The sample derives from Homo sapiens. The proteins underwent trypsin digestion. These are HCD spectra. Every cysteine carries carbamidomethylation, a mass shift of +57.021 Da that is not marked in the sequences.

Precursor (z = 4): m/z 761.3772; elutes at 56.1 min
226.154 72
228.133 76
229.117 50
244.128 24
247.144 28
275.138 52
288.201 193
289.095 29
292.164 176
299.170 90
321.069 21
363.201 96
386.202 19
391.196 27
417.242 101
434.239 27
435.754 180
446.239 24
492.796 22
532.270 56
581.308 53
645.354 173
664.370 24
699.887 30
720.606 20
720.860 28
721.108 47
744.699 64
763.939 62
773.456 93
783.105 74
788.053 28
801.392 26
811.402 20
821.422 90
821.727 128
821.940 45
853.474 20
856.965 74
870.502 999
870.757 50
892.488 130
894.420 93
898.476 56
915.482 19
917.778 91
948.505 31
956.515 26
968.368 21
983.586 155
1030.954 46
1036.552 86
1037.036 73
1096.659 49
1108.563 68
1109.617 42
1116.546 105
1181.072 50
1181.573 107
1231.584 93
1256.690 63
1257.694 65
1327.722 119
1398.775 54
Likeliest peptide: YKAAFTECCQAADKAACLLPKLDELR (99%)
PTMs: only the fixed ones
Share of listed intensity explained: 76%
Backbone bonds with an ion: 22 of 25
Taxon: Homo sapiens
Neutral mass: 3041.480 Da
Residues the ladder does not order: A12-D13, L25-R26
Peak assignments:
y(7)+	870.502
y(2)+	288.201
y(7)++	435.754
b(2)+	292.164
y(5)+	645.354
y(8)+	983.586
y(16)++	892.488
y(11)+	1327.722
y(20)++ 13C	1181.573
y(19)++	1116.546
y(3)+	417.242
b(3)+	363.201
y(21)++	1231.584
y(6)+	773.456
y(24)+++	917.778
y(15)++	856.965
internal PK	226.154
y(10)+ 13C	1257.694
y(19)+++	744.699
y(10)+	1256.690
y(13)++	763.939
y(4)+	532.270
y(12)+	1398.775
b(5)+	581.308
b(2)-NH3+	275.138
y(20)++	1181.072
internal LD	229.117
y(9)+	1096.659
y(25)++++ 13C2	721.108
y(12)++	699.887
internal CQ	289.095
y(25)++++ 13C	720.860
b(4)+	434.239
internal AAFT	391.196
y(17)++	956.515
internal DK	244.128
y(11)++	664.370
internal CC	321.069
b(7)+	811.402
y(25)++++	720.606
y(7)-NH3+	853.474
internal AADK	386.202